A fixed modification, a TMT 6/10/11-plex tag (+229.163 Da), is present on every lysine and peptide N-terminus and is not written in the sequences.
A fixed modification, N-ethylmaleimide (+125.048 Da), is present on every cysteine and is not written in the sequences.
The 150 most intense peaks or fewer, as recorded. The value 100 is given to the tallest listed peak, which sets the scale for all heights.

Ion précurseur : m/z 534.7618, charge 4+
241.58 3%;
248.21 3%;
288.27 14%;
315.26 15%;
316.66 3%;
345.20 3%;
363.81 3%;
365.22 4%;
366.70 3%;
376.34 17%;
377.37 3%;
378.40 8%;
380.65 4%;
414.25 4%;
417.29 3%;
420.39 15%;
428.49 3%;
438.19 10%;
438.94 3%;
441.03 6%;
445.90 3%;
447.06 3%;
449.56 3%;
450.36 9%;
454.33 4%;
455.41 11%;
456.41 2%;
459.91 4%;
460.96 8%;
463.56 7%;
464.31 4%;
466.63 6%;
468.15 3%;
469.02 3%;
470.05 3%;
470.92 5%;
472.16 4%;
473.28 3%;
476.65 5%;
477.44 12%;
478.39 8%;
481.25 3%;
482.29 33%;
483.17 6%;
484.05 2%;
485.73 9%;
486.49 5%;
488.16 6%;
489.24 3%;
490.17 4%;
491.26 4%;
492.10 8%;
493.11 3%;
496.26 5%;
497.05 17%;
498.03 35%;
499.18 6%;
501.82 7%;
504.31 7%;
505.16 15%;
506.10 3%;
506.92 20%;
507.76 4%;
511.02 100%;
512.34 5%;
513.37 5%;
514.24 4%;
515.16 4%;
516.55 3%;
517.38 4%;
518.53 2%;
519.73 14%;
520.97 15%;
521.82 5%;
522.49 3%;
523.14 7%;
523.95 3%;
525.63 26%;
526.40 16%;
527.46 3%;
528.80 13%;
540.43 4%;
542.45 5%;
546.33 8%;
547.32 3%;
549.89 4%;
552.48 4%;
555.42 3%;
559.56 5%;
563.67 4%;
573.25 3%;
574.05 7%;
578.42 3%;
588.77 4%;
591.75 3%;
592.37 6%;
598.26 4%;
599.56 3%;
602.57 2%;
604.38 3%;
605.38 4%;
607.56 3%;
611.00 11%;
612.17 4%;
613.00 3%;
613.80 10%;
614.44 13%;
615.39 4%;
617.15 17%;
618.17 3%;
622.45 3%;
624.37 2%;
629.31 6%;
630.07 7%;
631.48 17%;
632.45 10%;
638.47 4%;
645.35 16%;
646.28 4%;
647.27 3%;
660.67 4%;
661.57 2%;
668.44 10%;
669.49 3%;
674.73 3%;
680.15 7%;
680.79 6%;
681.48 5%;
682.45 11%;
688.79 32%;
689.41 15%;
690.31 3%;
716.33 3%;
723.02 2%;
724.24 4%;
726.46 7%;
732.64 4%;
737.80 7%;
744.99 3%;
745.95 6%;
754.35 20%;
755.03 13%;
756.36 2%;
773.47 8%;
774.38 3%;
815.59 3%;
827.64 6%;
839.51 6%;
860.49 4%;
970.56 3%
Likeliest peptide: DHFMDGFFHQVEEIR
Confidence: very high, 99%
Other possibilities: n/a
Mods: only the fixed ones
Chemical formula: C94[13C]4H139N24[15N]O27S
Monoisotopic mass: 2135.0097 Da
Mass error: +3.9 ppm
Bonds covered: 11 of 14
Protein: Syntaxin-2 (Stx2, Q00262)
Position in protein: 27-41
Precursor neutral mass: 2135.018 Da
Residues the ladder does not order: G6-F8, I14-R15
Peak annotations: y(2) 288.27; b(3)^2+ 315.26; b(1) 345.20; y(3) 417.29; b(5)^2+ 438.19; b(2) 482.29; b(2) iso1 483.17; b(10)^3+ 498.03; y(4) 546.33; y(4) iso1 547.32; b(8)^2+ 613.80; b(13)^3+ 617.15; b(3) 629.31; y(10)^2+ 631.48; y(5) 645.35; y(5) iso1 646.28; b(9)^2+ 682.45; y(11)^2+ 688.79; y(12)^2+ 754.35; y(6) 773.47; y(6) iso1 774.38

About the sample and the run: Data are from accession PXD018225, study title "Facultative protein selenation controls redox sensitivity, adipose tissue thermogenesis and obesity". Organism: Mus musculus. The study developed a mass spectrometric method to detect selenium incorporated into proteins in place of sulfur, focusing on thermogenic adipose tissue in mice. It examined facultative selenocysteine incorporation at cysteine sites such as UCP1 C253 and the effect of dietary selenium supplementation. Proteins were digested with trypsin. Acquired on LTQ Orbitrap Velos with CID. MS2 resolution: low (0.5 m/z tolerance).